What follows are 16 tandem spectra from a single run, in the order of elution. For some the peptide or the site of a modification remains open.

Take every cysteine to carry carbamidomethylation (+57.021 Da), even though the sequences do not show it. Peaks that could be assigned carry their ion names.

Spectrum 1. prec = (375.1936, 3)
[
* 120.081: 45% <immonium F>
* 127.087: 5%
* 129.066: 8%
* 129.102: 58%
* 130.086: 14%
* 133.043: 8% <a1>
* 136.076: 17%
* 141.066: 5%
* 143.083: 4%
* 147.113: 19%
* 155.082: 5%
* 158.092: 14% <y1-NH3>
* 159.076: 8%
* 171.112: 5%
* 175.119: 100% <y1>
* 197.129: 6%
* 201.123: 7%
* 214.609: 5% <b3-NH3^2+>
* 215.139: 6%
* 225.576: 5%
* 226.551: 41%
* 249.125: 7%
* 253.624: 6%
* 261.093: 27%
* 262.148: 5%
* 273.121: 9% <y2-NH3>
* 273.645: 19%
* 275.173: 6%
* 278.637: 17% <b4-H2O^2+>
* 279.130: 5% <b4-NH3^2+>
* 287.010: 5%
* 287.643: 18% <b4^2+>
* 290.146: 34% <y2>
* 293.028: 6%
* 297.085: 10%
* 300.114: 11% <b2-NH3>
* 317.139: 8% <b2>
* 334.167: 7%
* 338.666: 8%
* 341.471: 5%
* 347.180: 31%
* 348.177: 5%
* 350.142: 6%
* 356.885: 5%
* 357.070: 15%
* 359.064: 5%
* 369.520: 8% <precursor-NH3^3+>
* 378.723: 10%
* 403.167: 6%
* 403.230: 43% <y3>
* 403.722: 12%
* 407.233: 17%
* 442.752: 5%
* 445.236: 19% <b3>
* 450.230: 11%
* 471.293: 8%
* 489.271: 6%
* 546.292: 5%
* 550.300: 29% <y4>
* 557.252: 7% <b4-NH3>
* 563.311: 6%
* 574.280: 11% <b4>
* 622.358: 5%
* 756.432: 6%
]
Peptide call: CRKEFLDR (prob. 0.95)
Theoretical neutral mass: 1122.5604 Da; Error: -1.3 ppm; Explained intensity: 45%; Bonds covered: 6 of 7; Precursor neutral mass: 1122.559 Da

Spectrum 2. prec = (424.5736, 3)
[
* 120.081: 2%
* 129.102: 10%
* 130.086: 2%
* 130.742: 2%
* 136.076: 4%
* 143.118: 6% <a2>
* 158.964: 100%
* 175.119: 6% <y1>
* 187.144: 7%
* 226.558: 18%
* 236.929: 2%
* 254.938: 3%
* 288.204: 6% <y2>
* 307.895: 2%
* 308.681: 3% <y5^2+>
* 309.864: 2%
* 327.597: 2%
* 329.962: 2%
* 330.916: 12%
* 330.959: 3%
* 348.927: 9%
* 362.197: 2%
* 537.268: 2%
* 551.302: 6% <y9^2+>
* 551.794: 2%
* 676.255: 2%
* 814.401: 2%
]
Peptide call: AVKELDGRDLR (prob. 0.75); or something unlisted (prob. 0.25)
Precursor neutral mass: 1270.699 Da

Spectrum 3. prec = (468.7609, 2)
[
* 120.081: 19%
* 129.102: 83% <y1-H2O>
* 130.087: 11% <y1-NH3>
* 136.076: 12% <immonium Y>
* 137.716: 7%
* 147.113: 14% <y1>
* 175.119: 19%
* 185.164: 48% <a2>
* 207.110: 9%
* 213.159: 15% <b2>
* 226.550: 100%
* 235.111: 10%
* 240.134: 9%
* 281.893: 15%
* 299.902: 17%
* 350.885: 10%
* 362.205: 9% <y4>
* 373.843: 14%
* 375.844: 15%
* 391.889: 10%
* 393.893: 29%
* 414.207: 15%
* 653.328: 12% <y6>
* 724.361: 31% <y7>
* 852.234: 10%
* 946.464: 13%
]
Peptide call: VLAYQASGK (prob. 0.90)
Theoretical neutral mass: 935.5076 Da; Error: -0.4 ppm; Explained intensity: 42%; Bonds covered: 4 of 8; Precursor neutral mass: 935.507 Da

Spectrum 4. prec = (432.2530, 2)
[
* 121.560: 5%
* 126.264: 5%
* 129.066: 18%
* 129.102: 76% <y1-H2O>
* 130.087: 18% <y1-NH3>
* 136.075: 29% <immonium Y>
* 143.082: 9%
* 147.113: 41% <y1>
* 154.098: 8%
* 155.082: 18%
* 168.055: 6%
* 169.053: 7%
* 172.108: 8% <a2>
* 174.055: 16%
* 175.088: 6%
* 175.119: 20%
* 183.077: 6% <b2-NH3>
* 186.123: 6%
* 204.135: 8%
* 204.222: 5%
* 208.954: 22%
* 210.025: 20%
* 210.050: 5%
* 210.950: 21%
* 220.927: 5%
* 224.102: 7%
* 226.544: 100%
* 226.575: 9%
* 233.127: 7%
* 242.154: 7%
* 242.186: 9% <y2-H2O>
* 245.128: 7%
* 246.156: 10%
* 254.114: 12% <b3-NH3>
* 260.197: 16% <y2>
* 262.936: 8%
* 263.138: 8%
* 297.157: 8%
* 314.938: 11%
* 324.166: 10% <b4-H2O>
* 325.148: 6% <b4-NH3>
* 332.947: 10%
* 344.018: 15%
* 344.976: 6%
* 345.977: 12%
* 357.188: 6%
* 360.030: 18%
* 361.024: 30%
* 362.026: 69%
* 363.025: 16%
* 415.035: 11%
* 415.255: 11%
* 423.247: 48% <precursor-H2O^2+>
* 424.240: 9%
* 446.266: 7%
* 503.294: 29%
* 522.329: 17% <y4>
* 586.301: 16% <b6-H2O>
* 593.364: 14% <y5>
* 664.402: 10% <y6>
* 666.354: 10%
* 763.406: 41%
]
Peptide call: QAAAVYLK (prob. 0.90)
Theoretical neutral mass: 862.4913 Da; Error: +0.2 ppm; Explained intensity: 33%; Bonds covered: 5 of 7; Precursor neutral mass: 862.491 Da

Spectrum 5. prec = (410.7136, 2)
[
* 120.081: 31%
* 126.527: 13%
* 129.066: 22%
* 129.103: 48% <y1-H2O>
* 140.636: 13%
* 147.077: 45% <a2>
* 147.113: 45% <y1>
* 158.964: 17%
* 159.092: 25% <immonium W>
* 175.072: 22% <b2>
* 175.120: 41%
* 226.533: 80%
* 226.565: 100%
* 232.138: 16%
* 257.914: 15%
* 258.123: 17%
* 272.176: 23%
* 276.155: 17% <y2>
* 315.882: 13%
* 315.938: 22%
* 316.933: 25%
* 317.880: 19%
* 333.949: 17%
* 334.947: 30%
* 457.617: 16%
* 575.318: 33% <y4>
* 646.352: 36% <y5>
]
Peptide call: SSAWLEK (prob. 0.65); or something unlisted (prob. 0.35)
Precursor neutral mass: 819.413 Da

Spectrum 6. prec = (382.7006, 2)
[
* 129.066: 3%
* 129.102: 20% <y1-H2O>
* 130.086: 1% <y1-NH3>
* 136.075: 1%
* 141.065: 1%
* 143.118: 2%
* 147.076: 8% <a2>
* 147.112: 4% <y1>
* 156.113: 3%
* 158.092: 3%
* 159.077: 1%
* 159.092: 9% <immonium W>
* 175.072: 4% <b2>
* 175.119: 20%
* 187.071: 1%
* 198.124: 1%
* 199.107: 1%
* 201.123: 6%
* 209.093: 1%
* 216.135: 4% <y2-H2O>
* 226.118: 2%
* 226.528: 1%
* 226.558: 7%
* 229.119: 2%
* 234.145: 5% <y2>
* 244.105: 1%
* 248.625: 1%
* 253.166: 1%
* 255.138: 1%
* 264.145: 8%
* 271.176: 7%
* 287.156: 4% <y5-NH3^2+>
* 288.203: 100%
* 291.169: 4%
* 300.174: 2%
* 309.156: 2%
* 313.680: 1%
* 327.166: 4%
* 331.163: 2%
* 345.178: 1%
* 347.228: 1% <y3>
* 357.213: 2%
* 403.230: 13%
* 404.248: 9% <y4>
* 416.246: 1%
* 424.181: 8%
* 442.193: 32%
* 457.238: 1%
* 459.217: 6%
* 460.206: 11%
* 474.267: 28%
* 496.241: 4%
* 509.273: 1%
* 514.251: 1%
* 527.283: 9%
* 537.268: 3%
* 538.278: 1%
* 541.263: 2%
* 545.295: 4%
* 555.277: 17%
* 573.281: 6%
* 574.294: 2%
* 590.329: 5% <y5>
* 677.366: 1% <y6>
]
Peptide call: SSWGLSK (prob. 0.90)
Theoretical neutral mass: 763.3865 Da; Error: +0.3 ppm; Explained intensity: 18%; Bonds covered: 6 of 6; Precursor neutral mass: 763.387 Da

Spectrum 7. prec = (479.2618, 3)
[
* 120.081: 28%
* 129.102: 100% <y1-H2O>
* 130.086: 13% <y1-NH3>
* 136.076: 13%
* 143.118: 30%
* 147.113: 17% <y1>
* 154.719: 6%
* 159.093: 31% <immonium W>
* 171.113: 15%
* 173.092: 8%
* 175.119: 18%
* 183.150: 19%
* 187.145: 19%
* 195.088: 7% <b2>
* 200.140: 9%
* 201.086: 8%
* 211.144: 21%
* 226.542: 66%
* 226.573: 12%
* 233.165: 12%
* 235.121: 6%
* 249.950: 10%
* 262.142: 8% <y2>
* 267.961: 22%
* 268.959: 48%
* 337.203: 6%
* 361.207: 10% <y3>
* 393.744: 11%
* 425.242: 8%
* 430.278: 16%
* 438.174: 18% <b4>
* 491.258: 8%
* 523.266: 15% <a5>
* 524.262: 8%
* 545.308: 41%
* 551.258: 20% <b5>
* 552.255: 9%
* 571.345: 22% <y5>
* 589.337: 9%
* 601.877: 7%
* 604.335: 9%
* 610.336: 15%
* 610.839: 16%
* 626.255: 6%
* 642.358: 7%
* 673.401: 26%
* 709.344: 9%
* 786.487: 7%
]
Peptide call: HGENIWKPIVDK (prob. 0.95)
Theoretical neutral mass: 1434.7619 Da; Error: +1.1 ppm; Explained intensity: 31%; Bonds covered: 7 of 11; Precursor neutral mass: 1434.764 Da

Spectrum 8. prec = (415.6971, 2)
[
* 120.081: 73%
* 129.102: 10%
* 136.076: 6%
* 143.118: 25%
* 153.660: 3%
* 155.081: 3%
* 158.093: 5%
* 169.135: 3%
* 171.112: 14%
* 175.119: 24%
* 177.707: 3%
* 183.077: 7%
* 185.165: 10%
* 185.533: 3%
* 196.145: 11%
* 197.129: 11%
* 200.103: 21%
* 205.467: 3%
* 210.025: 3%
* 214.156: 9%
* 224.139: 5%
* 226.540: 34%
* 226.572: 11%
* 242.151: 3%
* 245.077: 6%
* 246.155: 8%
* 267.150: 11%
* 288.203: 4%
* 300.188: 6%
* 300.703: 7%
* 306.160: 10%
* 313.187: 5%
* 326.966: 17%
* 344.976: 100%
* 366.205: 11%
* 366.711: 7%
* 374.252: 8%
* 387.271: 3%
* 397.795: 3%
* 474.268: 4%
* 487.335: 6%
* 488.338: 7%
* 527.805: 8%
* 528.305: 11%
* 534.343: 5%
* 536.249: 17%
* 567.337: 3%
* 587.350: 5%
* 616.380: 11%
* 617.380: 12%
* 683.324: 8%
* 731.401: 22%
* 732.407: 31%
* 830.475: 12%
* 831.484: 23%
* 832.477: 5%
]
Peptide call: no reliable match
Precursor neutral mass: 829.380 Da

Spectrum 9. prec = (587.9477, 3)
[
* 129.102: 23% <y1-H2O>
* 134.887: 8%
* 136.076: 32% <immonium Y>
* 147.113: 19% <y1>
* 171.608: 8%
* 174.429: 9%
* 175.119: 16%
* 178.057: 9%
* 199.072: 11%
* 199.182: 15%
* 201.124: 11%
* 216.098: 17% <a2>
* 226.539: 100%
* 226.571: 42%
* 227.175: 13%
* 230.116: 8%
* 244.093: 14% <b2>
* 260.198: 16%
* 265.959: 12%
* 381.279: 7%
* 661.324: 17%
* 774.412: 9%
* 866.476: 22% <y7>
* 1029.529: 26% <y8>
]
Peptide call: NESSSEVYSTDFIRK (prob. 0.90)
Theoretical neutral mass: 1760.8217 Da; Error: -0.2 ppm; Explained intensity: 33%; Bonds covered: 4 of 14; Precursor neutral mass: 1760.821 Da

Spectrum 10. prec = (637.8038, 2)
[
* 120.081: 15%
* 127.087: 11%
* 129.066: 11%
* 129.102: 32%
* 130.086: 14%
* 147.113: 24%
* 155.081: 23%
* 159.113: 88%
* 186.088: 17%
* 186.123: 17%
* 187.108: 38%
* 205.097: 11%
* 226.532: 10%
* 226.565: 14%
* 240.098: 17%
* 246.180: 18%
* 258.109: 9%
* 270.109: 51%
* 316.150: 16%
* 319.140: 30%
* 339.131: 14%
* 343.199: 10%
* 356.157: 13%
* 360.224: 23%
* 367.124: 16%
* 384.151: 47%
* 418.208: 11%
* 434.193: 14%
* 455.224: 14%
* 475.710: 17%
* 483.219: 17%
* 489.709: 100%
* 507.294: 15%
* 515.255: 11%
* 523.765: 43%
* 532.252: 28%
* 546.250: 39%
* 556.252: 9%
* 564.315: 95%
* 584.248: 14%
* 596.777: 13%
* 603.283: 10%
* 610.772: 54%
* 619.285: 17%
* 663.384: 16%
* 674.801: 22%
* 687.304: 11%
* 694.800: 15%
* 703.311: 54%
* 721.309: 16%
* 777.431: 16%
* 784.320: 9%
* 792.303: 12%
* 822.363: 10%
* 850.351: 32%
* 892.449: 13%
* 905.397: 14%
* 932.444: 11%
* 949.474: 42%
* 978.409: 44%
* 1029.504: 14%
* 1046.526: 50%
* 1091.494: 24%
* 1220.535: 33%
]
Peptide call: unassigned
Precursor neutral mass: 1273.593 Da

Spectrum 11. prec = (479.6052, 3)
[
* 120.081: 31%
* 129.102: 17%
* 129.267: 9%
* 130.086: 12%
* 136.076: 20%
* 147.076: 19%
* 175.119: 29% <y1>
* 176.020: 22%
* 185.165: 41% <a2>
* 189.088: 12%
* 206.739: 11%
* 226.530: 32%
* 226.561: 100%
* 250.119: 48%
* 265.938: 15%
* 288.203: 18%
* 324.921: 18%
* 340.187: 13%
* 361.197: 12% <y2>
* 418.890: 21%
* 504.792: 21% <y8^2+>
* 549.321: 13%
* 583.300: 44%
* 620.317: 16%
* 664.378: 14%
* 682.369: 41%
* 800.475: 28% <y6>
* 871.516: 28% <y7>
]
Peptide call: VISEHALNVLWR (prob. 0.90)
Theoretical neutral mass: 1435.7936 Da; Error: +0.1 ppm; Explained intensity: 23%; Bonds covered: 5 of 11; Precursor neutral mass: 1435.794 Da

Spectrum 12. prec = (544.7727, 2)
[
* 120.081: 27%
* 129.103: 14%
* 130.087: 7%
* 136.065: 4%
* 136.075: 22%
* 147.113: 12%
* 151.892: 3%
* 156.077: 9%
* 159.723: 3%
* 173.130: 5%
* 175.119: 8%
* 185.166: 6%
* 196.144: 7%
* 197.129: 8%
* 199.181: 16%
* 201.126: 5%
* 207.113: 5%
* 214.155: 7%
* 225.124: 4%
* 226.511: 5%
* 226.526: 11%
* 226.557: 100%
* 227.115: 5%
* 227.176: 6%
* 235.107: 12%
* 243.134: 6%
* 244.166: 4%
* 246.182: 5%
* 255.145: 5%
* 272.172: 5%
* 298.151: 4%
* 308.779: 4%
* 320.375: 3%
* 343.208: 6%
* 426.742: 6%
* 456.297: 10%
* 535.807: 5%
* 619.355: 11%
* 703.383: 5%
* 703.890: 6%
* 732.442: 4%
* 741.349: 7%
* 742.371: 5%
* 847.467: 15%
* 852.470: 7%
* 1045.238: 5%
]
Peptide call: none found
Precursor neutral mass: 1087.531 Da

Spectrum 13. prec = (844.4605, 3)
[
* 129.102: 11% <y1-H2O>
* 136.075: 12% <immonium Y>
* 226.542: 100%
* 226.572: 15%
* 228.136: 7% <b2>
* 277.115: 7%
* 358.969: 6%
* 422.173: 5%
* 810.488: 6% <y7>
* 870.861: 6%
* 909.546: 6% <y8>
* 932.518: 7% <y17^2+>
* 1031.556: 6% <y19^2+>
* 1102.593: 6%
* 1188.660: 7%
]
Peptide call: LNNQVVTYSAYNAALVSHNILVK (prob. 0.60); or something unlisted (prob. 0.40)
Precursor neutral mass: 2530.360 Da

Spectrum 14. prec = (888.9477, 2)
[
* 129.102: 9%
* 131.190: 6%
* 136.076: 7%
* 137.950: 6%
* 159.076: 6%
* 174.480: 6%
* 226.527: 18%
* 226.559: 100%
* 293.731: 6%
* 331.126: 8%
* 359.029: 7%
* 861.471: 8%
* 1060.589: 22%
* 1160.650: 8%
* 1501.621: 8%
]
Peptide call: unassigned
Precursor neutral mass: 1775.881 Da

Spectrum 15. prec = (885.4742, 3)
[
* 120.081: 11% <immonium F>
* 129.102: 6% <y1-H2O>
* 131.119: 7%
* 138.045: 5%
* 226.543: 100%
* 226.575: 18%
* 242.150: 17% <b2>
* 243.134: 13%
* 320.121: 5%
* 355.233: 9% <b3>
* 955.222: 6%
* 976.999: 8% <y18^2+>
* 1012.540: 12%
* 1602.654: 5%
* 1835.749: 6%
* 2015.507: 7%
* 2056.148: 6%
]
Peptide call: LQLVFTPSDGSKPSILDVYDFKGK (prob. 0.60); or something unlisted (prob. 0.40)
Precursor neutral mass: 2653.401 Da

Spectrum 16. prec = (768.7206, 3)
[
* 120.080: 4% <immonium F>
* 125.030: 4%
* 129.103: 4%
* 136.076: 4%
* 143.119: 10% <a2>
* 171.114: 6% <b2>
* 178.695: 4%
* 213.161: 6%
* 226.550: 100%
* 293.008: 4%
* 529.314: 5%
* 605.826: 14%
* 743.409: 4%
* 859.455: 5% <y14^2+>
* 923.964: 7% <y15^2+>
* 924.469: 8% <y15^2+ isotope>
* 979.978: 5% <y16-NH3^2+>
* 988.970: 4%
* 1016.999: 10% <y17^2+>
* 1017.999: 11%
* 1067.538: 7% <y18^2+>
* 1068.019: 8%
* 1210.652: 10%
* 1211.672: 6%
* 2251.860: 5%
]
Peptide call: GLTGEEEQLIEAFGREIEQR (prob. 0.60); or something unlisted (prob. 0.40)
Precursor neutral mass: 2303.140 Da

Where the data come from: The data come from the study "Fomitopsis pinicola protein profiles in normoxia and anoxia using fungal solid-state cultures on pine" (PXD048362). The sample was sourced from Fomitopsis pinicola. Proteins run briefly into SDS-PAGE, excised as a single band, trypsin digested; peptides analysed by LC-MS/MS on an Orbitrap (Q-Exactive HF / Exploris 480). Cleaved with trypsin. Spectra from Orbitrap Exploris 480.